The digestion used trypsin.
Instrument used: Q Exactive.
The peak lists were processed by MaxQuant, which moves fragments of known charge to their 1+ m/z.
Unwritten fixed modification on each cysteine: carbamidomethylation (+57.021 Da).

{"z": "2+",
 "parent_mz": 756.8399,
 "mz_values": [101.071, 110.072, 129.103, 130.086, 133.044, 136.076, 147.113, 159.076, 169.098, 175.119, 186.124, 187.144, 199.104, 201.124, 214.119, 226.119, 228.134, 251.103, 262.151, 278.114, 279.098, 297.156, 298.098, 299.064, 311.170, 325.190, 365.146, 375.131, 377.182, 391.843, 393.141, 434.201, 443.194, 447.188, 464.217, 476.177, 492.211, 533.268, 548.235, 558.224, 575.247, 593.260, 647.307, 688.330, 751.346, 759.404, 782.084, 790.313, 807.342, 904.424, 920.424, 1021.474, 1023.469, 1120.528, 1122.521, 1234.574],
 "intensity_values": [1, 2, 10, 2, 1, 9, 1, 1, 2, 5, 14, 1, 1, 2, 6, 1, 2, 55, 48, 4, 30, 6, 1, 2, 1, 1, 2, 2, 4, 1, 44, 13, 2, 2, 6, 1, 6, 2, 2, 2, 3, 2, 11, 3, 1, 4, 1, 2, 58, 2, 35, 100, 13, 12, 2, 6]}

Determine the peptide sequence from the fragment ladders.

The 2+ precursor ion, m/z 756.8399, has neutral mass 1511.665 Da.

y-ion series, C-terminus onward, starting at 19.018 (water plus a proton):
y1 175.119: +156.101 = R
y2 262.151: +87.032 = S
y3 377.182: +115.031 = D
y4 434.201: +57.019 = G
y5 533.268: +99.067 = V
y6 647.307: +114.039 = N
y7 807.342: +160.035 = C(+57.02)
y8 920.424: +113.082 = L/I
y9 1021.474: +101.050 = T
y10 1120.528: +99.054 = V
y11 1234.574: +114.046 = N
From the final y ion to the whole peptide (MH+): 278.10 = a gap consistent with D + Y, or F + M

b series | from N-terminus | start H+ (1.007):
b2 279.098: +278.091 = a gap consistent with D + Y, or F + M, or M + M(+15.99)
b3 393.141: +114.043 = N
b4 492.211: +99.070 = V
b5 593.260: +101.049 = T

That gives [gap 278.091]NVTLCNVGDSR; these steps do not settle the rest. L = Leu or Ile.

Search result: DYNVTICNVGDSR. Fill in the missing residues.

278.091 = DY (calculated 278.090)
Its calculated mass is 1511.667 Da, and the precursor gives 1511.665.

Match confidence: secure
Fragment assignments: {"y1": 175.119, "y2": 262.151, "y3": 377.182, "y4": 434.201, "y5": 533.268, "y6": 647.307, "y7": 807.342, "y8": 920.424, "y9": 1021.474, "y10": 1120.528, "y11": 1234.574, "b2": 279.098, "b3": 393.141, "b4": 492.211, "b5": 593.260, "y7-NH3": 790.313, "b3-H2O": 375.131, "b5-H2O": 575.247, "b6-H2O": 688.330, "a2": 251.103, "a3": 365.146, "a4": 464.217, "NV-CO internal": 186.124, "VT internal": 201.124, "NV internal": 214.119, "YN internal": 278.114, "imm(C(cam))": 133.044, "imm(Y)": 136.076}